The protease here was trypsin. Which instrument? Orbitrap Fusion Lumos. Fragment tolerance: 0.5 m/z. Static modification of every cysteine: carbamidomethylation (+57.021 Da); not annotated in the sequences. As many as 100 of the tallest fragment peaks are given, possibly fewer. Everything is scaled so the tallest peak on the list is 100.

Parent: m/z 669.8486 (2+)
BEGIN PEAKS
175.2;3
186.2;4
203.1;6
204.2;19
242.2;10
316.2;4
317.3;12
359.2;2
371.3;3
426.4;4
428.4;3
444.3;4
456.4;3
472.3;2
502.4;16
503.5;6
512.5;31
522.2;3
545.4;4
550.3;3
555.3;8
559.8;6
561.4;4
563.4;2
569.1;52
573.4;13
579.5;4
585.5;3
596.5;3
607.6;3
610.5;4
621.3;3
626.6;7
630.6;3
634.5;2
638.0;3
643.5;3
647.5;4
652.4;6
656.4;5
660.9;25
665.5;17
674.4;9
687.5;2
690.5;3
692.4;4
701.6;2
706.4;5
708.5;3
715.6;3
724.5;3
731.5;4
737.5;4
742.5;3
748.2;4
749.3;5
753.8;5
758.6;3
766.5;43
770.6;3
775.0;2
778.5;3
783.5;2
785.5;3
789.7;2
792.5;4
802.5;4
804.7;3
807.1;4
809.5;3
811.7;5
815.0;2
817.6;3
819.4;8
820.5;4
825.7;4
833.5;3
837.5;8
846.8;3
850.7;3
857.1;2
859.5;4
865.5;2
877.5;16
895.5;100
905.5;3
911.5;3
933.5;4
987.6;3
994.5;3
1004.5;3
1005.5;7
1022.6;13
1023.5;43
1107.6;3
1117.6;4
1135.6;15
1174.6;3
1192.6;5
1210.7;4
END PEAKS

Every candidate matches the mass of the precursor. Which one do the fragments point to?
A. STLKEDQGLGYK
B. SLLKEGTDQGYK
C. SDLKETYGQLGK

Option C. Matched b and y ions stand at 8 for A, 4 for B and 20 for C.

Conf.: 99%
Fragment annotation: 204.2 is y2 +GK | 317.3 is y3 +L | 502.4 is y5 +GQ | 665.5 is y6 +Y | 766.5 is y7 +T | 895.5 is y8 +E | 1023.5 is y9 +K | 512.5 is y9 2+ | 569.1 is y10 2+ +L | 203.1 is b2 +SD | 316.2 is b3 +L | 444.3 is b4 +K | 573.4 is b5 +E | 674.4 is b6 +T | 837.5 is b7 +Y | 1022.6 is b9 +GQ | 1135.6 is b10 +L | 1192.6 is b11 +G | 186.2 is y2-H2O | 428.4 is y4-NH3 | 426.4 is b4-H2O | 555.3 is b5-H2O | 656.4 is b6-H2O | 819.4 is b7-H2O | 1004.5 is b9-H2O | 1005.5 is b9-NH3 | 1117.6 is b10-H2O | 1174.6 is b11-H2O | 175.2 is a2 | 545.4 is a5 | 877.5 is b8-NH3 or y8-H2O | 660.9 is prec-H2O 2+ | 503.5 is y5 13C